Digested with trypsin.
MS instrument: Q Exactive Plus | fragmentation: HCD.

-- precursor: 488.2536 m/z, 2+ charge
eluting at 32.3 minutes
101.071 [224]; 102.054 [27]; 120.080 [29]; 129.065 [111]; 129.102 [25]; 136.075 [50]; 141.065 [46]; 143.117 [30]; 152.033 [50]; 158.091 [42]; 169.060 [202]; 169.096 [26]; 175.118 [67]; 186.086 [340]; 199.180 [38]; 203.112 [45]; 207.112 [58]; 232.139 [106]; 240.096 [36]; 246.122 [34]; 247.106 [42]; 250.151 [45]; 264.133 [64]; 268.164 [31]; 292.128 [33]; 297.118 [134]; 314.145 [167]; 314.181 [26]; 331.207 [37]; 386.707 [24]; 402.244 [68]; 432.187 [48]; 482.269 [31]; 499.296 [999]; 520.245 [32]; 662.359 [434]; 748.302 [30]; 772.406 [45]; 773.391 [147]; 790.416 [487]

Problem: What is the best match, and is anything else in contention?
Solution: GQQYPAVGR, probability 99%

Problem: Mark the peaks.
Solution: 499.296 -> y5, 790.416 -> y7, 662.359 -> y6, 186.086 -> b2, 101.071 -> immonium Q, 169.060 -> b2-NH3, 314.145 -> b3, 773.391 -> y7-NH3, 297.118 -> b3-NH3, 232.139 -> y2, 402.244 -> y4, 175.118 -> y1, 264.133 -> internal-QY-CO, 136.075 -> immonium Y, 250.151 -> y5^2, 158.091 -> a2, 331.207 -> y3, 292.128 -> internal-QY, 482.269 -> y5-NH3, 268.164 -> internal-PAV, 314.181 -> y3-NH3, 169.096 -> internal-PA

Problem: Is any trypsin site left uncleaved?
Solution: None present.